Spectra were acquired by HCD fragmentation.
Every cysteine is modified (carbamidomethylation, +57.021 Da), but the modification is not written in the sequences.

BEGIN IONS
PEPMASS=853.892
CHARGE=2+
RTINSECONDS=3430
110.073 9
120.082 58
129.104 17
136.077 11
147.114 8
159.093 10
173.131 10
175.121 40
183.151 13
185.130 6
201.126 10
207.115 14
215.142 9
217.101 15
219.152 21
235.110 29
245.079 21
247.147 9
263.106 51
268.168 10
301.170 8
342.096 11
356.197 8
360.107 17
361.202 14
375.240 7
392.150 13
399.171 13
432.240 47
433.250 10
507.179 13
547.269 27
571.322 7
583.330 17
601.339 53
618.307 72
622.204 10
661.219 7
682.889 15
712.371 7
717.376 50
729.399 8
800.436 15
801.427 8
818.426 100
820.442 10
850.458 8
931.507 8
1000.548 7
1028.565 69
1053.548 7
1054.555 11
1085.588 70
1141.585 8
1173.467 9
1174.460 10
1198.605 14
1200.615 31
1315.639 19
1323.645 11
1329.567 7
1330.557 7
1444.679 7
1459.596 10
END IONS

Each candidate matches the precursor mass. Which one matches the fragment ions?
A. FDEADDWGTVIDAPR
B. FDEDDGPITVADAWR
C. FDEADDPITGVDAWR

B, peptide FDEDDGPITVADAWR.

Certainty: 0.99
Ions assigned: y1 at 175.121 | y2 at 361.202 | y3 at 432.240 | y4 at 547.269 | y5 at 618.307 | y6 at 717.376 | y7 at 818.426 | y8 at 931.507 | y9 at 1028.565 | y10 at 1085.588 | y11 at 1200.615 | y12 at 1315.639 | y13 at 1444.679 | b2 at 263.106 | b3 at 392.150 | b4 at 507.179 | b5 at 622.204 | b6-H2O at 661.219 | a2 at 235.110 | int(TV-CO) at 173.131 | int(TV) at 201.126 | int(IT) at 215.142 | int(DE) at 245.079 | int(GPI) at 268.168 | int(DED-H2O) at 342.096 | int(DED) at 360.107 | Imm-F at 120.082 | Imm-W at 159.093